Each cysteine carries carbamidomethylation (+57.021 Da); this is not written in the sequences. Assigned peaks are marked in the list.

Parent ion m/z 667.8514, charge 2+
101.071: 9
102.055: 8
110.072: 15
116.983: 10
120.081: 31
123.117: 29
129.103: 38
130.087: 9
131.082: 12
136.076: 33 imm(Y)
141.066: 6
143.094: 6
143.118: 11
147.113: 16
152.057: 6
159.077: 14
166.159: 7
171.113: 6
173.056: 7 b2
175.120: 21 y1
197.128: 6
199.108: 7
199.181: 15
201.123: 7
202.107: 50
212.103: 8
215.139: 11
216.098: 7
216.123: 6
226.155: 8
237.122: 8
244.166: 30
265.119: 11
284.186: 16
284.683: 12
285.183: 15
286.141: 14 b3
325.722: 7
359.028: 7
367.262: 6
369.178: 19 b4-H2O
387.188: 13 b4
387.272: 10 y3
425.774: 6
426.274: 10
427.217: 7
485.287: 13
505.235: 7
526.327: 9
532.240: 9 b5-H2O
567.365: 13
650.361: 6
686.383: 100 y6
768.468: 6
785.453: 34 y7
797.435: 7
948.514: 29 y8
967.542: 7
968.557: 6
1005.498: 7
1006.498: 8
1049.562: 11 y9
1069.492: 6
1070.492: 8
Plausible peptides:
  GDLTYVPSDVLR: high
Modified residues: none; Calculated mass: 1333.6878 Da; Precursor mass error: +0.3 ppm; Bond coverage: 7 of 11; Protein match: monogalactosyldiacylglycerol synthase (Esi_0198_0009, D8LHP4); Position in protein: 299-310; Organism: Ectocarpus siliculosus; Observed mass: 1333.688 Da

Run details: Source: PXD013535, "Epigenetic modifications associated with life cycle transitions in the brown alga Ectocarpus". Species: Ectocarpus siliculosus. Recorded for this sample: strain: Ec32; material: histones from isolated nuclei; extract: acid-extracted histones, SDS-PAGE gel band, protease digest. Enzyme: trypsin. Fragmentation by HCD; spectra measured on Q Exactive HF-X.